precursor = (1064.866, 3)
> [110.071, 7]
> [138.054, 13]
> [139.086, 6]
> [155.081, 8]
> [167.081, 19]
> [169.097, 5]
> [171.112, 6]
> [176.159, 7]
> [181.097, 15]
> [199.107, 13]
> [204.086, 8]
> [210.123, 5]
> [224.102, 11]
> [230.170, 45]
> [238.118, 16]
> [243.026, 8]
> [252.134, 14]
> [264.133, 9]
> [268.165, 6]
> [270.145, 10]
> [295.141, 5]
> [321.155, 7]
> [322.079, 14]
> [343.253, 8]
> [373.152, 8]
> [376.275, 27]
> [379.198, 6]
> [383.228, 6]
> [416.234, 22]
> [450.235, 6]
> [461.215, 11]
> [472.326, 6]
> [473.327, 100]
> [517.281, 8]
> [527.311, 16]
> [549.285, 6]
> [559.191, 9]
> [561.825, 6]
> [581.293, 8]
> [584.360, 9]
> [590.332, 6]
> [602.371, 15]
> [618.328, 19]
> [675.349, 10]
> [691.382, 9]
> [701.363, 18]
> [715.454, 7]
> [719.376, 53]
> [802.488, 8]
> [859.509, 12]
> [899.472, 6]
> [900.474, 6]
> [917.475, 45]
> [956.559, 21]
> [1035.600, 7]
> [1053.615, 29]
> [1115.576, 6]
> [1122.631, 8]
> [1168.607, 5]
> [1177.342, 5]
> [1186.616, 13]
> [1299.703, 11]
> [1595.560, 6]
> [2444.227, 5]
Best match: (tmt)-ADTTTPTPTAILAPGS(ph)PAS(ph)PPGSLEPK(tmt)
Confidence in the match: confident
Molecular formula: C129[13C]8H226N30[15N]2O50P2 | Cleavages seen: 16 of 26 | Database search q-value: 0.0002 | Protein's organism: Homo sapiens
Annotated peaks:
> [110.071, 7] unknown
> [138.054, 13] unknown
> [139.086, 6] unknown
> [155.081, 8] int. PG
> [167.081, 19] unknown
> [169.097, 5] int. AP
> [171.112, 6] int. TP-CO
> [176.159, 7] unknown
> [181.097, 15] int. TP-H2O
> [199.107, 13] int. TP
> [204.086, 8] unknown
> [210.123, 5] unknown
> [224.102, 11] unknown
> [230.170, 45] tag ion
> [238.118, 16] unknown
> [243.026, 8] unknown
> [252.134, 14] int. PPG
> [264.133, 9] unknown
> [268.165, 6] unknown
> [270.145, 10] int. PTA
> [295.141, 5] unknown
> [321.155, 7] unknown
> [322.079, 14] int. PGS(ph)
> [343.253, 8] unknown
> [373.152, 8] unknown
> [376.275, 27] y1
> [379.198, 6] unknown
> [383.228, 6] int. PTAI
> [416.234, 22] b2
> [450.235, 6] unknown
> [461.215, 11] unknown
> [472.326, 6] unknown
> [473.327, 100] y2
> [517.281, 8] b3
> [527.311, 16] y8^2
> [549.285, 6] unknown
> [559.191, 9] unknown
> [561.825, 6] y9-H3PO4^2
> [581.293, 8] int. PPGSLE
> [584.360, 9] y3-H2O
> [590.332, 6] a4
> [602.371, 15] y3
> [618.328, 19] b4
> [675.349, 10] unknown
> [691.382, 9] a5
> [701.363, 18] b5-H2O
> [715.454, 7] y4
> [719.376, 53] b5
> [802.488, 8] y5
> [859.509, 12] y6
> [899.472, 6] b7-H2O
> [900.474, 6] b7-H2O+i
> [917.475, 45] b7
> [956.559, 21] y7
> [1035.600, 7] y8-H2O
> [1053.615, 29] y8
> [1115.576, 6] b9
> [1122.631, 8] y9-H3PO4
> [1168.607, 5] b10-H2O
> [1177.342, 5] unknown
> [1186.616, 13] b10
> [1299.703, 11] b11
> [1595.560, 6] unknown
> [2444.227, 5] unknown

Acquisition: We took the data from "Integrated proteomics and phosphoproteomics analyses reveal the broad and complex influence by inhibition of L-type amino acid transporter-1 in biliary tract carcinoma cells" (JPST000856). Sample organism: Homo sapiens. Sample details: strain: KKU-100; material: biliary tract cancer cells; extract: IMAC phosphopeptide enrichment. Protease for the digest: trypsin. Mass spectrometer: Q Exactive.